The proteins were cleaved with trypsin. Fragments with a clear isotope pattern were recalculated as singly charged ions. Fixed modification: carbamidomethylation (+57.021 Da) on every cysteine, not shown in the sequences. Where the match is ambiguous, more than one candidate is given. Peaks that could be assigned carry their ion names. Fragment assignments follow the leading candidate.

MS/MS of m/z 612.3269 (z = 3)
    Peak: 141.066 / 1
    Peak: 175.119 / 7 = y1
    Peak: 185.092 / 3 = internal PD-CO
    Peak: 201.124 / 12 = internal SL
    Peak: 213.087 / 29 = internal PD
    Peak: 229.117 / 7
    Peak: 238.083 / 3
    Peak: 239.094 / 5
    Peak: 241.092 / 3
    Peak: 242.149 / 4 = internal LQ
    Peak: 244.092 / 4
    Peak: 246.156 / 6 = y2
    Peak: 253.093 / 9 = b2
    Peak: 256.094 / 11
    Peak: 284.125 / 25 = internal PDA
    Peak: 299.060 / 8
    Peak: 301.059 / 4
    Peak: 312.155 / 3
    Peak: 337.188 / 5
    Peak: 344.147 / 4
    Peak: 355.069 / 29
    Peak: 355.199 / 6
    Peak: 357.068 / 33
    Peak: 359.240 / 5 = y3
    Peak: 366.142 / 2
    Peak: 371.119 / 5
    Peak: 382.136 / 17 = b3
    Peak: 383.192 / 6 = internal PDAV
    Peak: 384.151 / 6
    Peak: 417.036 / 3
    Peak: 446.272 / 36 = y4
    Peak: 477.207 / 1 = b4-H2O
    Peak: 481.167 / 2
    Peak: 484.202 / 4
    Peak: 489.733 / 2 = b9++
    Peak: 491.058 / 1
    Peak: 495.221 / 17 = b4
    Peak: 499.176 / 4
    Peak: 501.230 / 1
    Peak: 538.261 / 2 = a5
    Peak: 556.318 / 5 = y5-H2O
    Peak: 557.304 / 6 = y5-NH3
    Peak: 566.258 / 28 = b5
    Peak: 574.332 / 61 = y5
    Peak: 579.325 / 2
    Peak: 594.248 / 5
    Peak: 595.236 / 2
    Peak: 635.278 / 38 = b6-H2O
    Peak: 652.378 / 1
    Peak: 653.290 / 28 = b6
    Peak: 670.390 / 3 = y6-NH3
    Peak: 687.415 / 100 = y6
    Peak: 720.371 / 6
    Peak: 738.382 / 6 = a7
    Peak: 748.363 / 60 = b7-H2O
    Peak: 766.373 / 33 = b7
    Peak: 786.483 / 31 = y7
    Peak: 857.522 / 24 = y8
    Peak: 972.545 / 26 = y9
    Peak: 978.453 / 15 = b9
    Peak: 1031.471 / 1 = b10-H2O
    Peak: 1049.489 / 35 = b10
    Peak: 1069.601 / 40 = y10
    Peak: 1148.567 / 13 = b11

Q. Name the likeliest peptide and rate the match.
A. {"DHELASLPDAVLQSLAR": "99%"}